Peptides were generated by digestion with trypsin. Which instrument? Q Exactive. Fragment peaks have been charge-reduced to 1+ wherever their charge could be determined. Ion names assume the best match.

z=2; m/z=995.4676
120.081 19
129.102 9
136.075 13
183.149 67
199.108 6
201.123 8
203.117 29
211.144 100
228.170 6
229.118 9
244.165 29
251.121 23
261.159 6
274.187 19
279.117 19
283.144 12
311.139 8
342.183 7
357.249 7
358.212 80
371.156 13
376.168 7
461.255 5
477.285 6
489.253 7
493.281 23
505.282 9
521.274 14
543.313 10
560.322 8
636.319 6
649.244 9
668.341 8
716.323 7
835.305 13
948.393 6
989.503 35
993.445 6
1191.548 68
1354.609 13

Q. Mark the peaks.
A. 244.165: y2; 357.249: y3; 543.313: y5; 993.445: y9; 1191.548: y11; 1354.609: y12; 279.117: b2; 376.168: b3; 489.253: b4; 636.319: b5; 129.102: y1-H2O; 251.121: a2; 461.255: a4; 342.183: internal MPL; 358.212: internal PLF; 371.156: internal PTGD; 521.274: internal PLFY; 649.244: internal PTGDYD; 120.081: F immonium; 136.075: Y immonium

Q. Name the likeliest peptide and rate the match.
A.
#1 FMPLFYPTGDYDADLPK (firm)

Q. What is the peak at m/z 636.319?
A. It is b5 at m/z 636.319: the first 5 residues (FMPLF), charge 1+.

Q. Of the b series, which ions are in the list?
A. b2, b3, b4 and b5.

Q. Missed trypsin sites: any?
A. There are none.

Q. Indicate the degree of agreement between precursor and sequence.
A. Calculated m/z: 995.4688; error: -1.2 ppm.